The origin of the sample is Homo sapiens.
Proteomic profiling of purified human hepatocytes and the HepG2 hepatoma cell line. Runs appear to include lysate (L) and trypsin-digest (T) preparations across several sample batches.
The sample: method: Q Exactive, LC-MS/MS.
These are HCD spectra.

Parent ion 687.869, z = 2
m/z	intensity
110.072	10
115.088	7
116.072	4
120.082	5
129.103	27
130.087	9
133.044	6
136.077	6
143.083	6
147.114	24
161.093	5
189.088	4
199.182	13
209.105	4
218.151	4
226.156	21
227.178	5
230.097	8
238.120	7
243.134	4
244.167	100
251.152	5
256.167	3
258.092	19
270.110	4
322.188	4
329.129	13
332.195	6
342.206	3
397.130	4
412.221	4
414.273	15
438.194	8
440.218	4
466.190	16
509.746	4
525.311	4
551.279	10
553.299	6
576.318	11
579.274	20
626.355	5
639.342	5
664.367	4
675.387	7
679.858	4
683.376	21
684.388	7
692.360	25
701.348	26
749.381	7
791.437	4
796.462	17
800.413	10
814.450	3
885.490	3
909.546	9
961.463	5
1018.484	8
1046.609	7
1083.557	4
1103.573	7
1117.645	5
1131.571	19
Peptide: PC[+57.0215]AHLLGPDGLPK
Chance of being right: 99%
Mods: carbamidomethylation on C2; Chemical formula: C61H99N17O17S; Monoisotopic mass: 1373.7126 Da; Matched intensity: 74%; Protein: Diphosphomevalonate decarboxylase (MVD, P53602); Location: 385-397; Observed mass: 1373.723 Da
Ion assignments: 147.114 (y1); 244.167 (y2); 414.273 (y4); 626.355 (y6); 683.376 (y7); 796.462 (y8); 909.546 (y9); 1046.609 (y10); 1117.645 (y11); 639.342 (y12 2+); 258.092 (b2); 329.129 (b3); 466.190 (b4); 579.274 (b5); 692.360 (b6); 749.381 (b7); 961.463 (b9); 1018.484 (b10); 509.746 (b10 2+); 1131.571 (b11); 129.103 (y1-H2O); 130.087 (y1-NH3); 226.156 (y2-H2O); 230.097 (a2); 438.194 (a4); 551.279 (a5); 664.367 (a6); 1103.573 (a11); 199.182 (LL-CO internal); 209.105 (AH internal); 227.178 (LL internal); 251.152 (HL internal); 270.110 (GPD internal); 322.188 (AHL internal); 110.072 (imm. H); 133.044 (imm. C(cam))